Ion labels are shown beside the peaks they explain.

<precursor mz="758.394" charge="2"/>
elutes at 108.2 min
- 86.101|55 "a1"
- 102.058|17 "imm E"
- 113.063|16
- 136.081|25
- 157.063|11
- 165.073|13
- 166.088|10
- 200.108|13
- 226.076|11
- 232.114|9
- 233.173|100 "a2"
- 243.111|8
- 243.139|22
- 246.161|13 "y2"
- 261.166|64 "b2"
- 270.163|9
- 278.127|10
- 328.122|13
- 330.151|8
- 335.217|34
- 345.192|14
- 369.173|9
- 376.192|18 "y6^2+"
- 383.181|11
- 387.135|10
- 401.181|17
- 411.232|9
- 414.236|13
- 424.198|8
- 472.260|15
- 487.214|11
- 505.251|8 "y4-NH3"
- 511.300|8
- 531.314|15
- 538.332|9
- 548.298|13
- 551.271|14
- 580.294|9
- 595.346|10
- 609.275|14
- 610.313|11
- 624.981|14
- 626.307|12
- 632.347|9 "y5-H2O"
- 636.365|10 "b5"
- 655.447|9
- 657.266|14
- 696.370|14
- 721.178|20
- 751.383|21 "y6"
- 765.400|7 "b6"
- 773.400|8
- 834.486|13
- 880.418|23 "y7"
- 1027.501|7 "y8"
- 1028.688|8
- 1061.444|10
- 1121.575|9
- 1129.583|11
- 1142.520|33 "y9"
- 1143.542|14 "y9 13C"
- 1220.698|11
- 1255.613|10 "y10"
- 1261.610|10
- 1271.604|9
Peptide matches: {"LFLDFETQFEAR": "99%"}
Share of listed intensity explained: 41%
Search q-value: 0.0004
Order not fixed by the main ion series: L1-F2, T7-E10, A11-R12

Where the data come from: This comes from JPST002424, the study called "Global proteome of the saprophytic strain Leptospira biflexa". Recorded for this sample: organism: Leptospira biflexa; strain: serovar Patoc strain Patoc 1 (Paris); fraction: gel section 9. The sample was digested using trypsin. The spectra were recorded on Q Exactive.